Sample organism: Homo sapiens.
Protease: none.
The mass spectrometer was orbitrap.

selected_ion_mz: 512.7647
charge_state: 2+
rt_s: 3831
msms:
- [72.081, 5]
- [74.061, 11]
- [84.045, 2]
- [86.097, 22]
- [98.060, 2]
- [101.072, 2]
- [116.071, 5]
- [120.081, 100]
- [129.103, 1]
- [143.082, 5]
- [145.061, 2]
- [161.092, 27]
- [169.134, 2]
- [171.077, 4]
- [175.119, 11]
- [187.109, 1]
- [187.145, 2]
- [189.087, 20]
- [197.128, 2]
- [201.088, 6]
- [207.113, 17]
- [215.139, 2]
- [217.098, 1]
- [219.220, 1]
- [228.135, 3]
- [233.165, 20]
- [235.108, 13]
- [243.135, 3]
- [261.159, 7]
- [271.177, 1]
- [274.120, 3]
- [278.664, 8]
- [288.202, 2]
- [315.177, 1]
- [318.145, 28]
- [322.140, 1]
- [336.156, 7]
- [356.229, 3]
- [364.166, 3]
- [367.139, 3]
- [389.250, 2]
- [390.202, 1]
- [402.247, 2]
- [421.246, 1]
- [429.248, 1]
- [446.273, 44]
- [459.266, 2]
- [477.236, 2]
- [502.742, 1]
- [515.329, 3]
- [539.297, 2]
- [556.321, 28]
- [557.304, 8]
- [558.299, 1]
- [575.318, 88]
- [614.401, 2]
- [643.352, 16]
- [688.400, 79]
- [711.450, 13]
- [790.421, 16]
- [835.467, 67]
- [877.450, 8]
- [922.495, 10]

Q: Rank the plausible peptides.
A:
1. FSFSPGGGIR - very strong

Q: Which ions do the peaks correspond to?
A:
86.097  L/I immonium
120.081  F immonium
175.119  y1
207.113  a2
217.098  b2-H2O
228.135  int. GGI
235.108  b2
271.177  y2-NH3
278.664  y6++
288.202  y2
322.140  int. SFS
364.166  b3-H2O
402.247  y4
459.266  y5
539.297  y6-NH3
556.321  y6
643.352  y7
790.421  y8
877.450  y9
Likely also present: TSFLEGTLR/2 at m/z 512.28, with b2 189.087, b3 336.156, y3 389.250, y4 446.273, y5 575.318, y6 688.400, y7 835.467, y8 922.495